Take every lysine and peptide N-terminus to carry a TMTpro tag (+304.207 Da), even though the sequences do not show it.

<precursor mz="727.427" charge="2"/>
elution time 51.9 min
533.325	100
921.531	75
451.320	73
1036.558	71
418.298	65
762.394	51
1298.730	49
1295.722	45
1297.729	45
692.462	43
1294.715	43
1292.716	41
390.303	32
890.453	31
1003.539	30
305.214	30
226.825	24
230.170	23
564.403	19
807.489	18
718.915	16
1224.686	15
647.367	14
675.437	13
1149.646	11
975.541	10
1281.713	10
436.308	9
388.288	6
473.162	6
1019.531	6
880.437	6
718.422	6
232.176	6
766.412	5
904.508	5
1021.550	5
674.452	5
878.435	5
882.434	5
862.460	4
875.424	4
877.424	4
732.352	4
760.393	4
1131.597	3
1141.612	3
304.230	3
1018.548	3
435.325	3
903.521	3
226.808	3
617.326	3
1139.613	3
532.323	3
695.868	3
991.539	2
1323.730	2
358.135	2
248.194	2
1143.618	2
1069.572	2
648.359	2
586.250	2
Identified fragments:
ion	m/z
y1	451.320
y2	564.403
y3	692.462
y4	807.489
y5	921.531
y6	1036.558
b1	418.298
b2	533.325
b3	647.367
b4	762.394
b5	890.453
b6	1003.539
y3-H2O	674.452
y3-NH3	675.437
y5-H2O	903.521
y5-NH3	904.508
y6-H2O	1018.548
y6-NH3	1019.531
a1	390.303
a5	862.460
a6	975.541
precursor-H2O²⁺	718.422
precursor-NH3²⁺	718.915
int. NDQ	358.135
int. N[Deamidated]NDQ	473.162
whole tag	305.214
Best candidate: IN[Deamidated]NDQIK
How sure: confident
Modified residues: deamidation on N2
Formula: C51[13C]14H110N12[15N]4O20
Theoretical neutral mass: 1452.8433 Da
Explained intensity: 64%
Precursor neutral mass: 1452.839 Da
Order taken from the database: none

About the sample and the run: Enzyme used for proteolysis: trypsin. Instrument | Orbitrap Fusion Lumos.